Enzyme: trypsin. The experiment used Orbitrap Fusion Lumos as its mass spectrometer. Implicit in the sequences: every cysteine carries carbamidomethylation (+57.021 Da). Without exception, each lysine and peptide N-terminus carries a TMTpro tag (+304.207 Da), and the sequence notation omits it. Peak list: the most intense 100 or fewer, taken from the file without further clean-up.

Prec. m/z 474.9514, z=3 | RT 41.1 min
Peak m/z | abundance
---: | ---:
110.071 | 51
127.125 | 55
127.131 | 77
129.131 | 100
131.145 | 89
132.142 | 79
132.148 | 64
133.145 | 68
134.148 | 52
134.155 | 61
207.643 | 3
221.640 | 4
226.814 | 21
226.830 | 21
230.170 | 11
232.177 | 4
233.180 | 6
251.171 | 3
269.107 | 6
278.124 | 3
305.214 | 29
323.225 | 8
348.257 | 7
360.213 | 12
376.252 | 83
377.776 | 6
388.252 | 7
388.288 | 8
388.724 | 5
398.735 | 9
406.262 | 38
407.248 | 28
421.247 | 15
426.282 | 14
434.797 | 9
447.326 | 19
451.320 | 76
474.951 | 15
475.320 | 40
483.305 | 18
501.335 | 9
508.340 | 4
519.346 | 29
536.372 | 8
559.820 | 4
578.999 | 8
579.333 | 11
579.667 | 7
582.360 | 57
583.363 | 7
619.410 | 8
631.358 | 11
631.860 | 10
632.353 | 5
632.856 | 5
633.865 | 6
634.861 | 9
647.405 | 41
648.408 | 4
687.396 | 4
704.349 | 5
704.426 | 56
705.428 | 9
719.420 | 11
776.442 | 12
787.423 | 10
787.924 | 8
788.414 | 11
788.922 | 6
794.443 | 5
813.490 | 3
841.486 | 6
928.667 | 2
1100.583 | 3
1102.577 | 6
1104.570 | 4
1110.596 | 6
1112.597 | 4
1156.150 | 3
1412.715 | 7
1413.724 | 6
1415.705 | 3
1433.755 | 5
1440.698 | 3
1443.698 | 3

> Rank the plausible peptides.
#1 TLQGHMK (confidence 99%)

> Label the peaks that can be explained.
y1 451.320
y2 582.360
y3 719.420
y3++ 360.213
y4 776.442
y4++ 388.724
b1 406.262
b2 519.346
b3 647.405
b4 704.426
b5 841.486
b5++ 421.247
b2-H2O 501.335
b4-NH3 687.396
a3 619.410
a5 813.490
precursor+++ 474.951
HM internal 269.107
Imm-H 110.071
whole tag 305.214
tag reporter 127.125
tag reporter 127.131
tag reporter 129.131
tag reporter 131.145
tag reporter 132.142
tag reporter 132.148
tag reporter 133.145
tag reporter 134.148
tag reporter 134.155
y2 isotope 583.363
b3 isotope 648.408
b4 isotope 705.428

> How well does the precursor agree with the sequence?
The m/z should be 474.9509 in theory, so the error is +1.0 ppm.